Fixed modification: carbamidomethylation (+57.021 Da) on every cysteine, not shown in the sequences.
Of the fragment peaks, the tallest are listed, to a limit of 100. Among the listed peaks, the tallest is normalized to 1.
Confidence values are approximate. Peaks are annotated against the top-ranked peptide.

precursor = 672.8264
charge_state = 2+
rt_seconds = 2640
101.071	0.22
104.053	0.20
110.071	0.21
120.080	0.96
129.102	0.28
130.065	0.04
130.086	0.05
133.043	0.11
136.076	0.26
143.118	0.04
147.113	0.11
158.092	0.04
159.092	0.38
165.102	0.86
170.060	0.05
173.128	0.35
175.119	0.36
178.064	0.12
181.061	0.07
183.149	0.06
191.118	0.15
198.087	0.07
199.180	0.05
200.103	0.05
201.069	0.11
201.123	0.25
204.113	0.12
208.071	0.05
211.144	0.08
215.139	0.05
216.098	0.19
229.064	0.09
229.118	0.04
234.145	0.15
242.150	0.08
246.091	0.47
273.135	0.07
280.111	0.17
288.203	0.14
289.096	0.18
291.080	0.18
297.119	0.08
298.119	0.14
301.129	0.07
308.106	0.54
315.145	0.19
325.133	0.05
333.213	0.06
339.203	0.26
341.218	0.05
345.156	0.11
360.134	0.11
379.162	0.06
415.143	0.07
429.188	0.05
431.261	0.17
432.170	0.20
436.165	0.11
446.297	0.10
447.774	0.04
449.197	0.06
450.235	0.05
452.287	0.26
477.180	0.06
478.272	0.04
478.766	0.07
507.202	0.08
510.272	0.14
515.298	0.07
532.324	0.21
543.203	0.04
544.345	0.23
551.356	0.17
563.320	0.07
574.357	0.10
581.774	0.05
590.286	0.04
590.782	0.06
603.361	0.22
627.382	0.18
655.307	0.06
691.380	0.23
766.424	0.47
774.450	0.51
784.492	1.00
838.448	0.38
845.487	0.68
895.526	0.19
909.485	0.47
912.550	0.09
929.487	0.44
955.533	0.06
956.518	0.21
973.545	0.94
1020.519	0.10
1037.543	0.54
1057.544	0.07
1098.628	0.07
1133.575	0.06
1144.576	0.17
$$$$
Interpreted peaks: y(1) = 175.119; y(2) = 288.203; y(3) = 431.261; y(4) = 544.345; y(5) = 691.380; y(6) = 838.448; y(7) = 909.485; y(8) = 1037.543; b(2) = 308.106; b(3) = 436.165; b(4) = 507.202; y(1)-17 = 158.092; y(5)-64 = 627.382; y(6)-64 = 774.450; y(7)-64 = 845.487; y(8)-64 = 973.545; y(8)-17 = 1020.519; y(8)-18^2 = 510.272; y(9)-64 = 1133.575; y(9)-18^2 = 590.286; y(9)-17^2 = 590.782; a(2) = 280.111; int(CQA) = 360.134; imm Q = 101.071; imm M = 104.053; imm F = 120.080; imm C(cam) = 133.043
Matches:
* FCQAFM[Oxidation]LE[Methyl]LR (prob. 90%)
Neutral mass: 1343.638 Da

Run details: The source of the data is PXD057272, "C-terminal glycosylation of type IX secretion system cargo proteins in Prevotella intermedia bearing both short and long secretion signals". The sample analysed here came from Prevotella intermedia ATCC 25611 = DSM 20706. Conditions of this sample: strain: ATCC 25611; medium: brain-heart infusion and tryptic soy broth with hemin, vitamin K and cysteine; time: 24 h growth. Digestion protease: trypsin. Acquired on Orbitrap Fusion Lumos.